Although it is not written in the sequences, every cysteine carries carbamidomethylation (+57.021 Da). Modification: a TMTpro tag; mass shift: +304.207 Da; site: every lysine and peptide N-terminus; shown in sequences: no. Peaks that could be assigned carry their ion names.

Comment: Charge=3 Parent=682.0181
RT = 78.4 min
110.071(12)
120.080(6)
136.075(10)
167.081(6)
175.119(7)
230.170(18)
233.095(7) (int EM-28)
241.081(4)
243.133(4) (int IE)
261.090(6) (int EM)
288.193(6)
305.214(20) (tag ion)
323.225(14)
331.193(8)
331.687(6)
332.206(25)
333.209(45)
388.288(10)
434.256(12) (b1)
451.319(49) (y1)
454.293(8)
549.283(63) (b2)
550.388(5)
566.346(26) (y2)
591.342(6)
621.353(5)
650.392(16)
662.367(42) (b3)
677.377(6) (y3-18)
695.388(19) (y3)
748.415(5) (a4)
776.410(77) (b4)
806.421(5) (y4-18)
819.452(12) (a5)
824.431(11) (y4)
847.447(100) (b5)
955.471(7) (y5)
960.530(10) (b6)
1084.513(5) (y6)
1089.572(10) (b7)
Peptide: EDINAIEMEEDK
Estimated probability: 99%
Calculated mass: 2043.0327 Da; Precursor mass error: -0.1 ppm; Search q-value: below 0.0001; Protein: RNA-binding protein 25 (Rbm25, B2RY56); Organism: Mus musculus; Order taken from the database: none

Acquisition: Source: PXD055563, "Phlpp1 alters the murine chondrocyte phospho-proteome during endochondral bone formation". The origin of the sample is Mus musculus. Cleaved with trypsin. Spectra were acquired on Orbitrap Fusion Lumos.